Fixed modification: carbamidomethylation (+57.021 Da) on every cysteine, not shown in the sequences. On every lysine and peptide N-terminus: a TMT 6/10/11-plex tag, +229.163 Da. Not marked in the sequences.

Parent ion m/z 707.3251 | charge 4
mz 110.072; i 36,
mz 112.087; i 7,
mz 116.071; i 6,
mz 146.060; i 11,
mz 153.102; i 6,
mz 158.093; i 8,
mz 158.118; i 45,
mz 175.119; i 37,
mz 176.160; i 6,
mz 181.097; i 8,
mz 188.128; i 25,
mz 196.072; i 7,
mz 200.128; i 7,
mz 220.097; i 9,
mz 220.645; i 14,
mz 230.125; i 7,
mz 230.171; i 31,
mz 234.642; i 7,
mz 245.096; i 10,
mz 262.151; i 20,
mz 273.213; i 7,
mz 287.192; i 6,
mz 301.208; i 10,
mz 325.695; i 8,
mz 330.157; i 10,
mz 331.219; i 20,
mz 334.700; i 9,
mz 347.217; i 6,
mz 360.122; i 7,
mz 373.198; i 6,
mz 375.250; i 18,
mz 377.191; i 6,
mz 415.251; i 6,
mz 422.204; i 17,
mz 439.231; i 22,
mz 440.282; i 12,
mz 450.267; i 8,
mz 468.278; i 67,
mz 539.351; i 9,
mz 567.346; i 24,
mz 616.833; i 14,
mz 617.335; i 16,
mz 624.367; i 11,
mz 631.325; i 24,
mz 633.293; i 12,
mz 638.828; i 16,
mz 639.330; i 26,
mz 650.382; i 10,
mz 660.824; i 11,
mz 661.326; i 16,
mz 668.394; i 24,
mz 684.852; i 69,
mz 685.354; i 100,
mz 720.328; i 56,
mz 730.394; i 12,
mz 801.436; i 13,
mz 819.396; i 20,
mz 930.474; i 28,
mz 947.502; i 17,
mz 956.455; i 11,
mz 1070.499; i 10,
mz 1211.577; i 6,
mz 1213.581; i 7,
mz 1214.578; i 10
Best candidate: THVTPM(+15.99)DEEENEVNHVSGGQESR (0.99)
Calculated mass: 2825.2725 Da
Explained intensity: 40%
Backbone bonds with an ion: 11 of 22
Source protein: WD repeat-containing protein 48 (Wdr48, Q8BH57)
Residues: 477-499
Observed mass: 2825.271 Da
Labelled peaks: 468.28 -> b2; 720.33 -> y7; 175.12 -> y1; 110.07 -> immonium H; 230.17 -> cleaved tag; 668.39 -> b4; 567.35 -> b3; 262.15 -> y2; 819.40 -> y8; 331.22 -> b1; 440.28 -> a2; 633.29 -> y6; 956.46 -> y9; 1070.50 -> y10; 650.38 -> b4-18; 334.70 -> b4^2; 539.35 -> a3; 325.70 -> b4-18^2; 158.09 -> y1-17; 450.27 -> b2-18; 112.09 -> immonium R-17; 360.12 -> PM(+15.99)D internal; 234.64 -> b2^2

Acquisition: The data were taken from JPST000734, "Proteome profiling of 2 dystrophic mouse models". The material is from Mus musculus. Sample conditions: strain: C57BL/6 background; material: tibialis anterior muscle; health: mixed: healthy and Duchenne muscular dystrophy models; time: 16 weeks of age; multiplexed genotypes: wild type, mdx, mdx52 (3 mice each); fraction: IEF fraction 49. Proteins were proteolysed with trypsin. Acquired on Q Exactive with HCD.